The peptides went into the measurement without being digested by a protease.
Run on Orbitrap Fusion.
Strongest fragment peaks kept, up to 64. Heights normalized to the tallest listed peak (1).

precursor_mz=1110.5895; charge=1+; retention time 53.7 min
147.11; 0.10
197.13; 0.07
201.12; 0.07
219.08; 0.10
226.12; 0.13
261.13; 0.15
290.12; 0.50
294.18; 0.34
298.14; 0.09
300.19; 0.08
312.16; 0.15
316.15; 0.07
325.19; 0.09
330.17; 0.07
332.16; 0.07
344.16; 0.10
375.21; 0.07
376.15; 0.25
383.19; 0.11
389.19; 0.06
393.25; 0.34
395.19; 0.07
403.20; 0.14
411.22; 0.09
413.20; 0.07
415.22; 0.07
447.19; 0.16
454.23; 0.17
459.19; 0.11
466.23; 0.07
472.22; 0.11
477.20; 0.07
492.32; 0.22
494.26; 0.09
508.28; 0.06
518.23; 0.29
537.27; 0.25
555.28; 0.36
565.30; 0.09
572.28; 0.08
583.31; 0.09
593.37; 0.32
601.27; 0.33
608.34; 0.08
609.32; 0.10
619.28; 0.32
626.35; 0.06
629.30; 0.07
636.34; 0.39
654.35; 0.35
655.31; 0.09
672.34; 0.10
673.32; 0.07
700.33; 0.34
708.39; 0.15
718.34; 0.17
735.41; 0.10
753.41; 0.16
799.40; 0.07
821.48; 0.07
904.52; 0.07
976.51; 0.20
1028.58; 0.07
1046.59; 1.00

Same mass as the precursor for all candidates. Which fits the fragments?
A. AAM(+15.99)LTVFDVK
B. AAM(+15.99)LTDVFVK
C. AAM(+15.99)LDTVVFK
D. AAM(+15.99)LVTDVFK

C, that is, AAM(+15.99)LDTVVFK.

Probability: 99%
Peak identities: p-CH4SO+ 1046.59, b3+ 290.12, b6-CH4SO+ 555.28, b7-CH4SO+ 654.35, y2+ 294.18, b7-H2O+ 700.33, y3+ 393.25, b6-H2O+ 601.27, y5+ 593.37, b6+ 619.28, b5+ 518.23, internal M(+15.99)LD 376.15, y4+ 492.32, b7+ 718.34, b5-CH4SO+ 454.23, internal AM(+15.99)LD 447.19, b8-CH4SO+ 753.41, internal LDT-H2O 312.16, y6+ 708.39, b4+ 403.20, b3-CH4SO+ 226.12, y1+ 147.11, internal DTV-H2O 298.14, internal TVV 300.19, internal DTV 316.15, a4+ 375.21, y7+ 821.48, y8-CH4SO+ 904.52, internal M(+15.99)LDT 477.20, internal DTVV 415.22, internal AM(+15.99)L 332.16, b8-H2O+ 799.40, internal LDT 330.17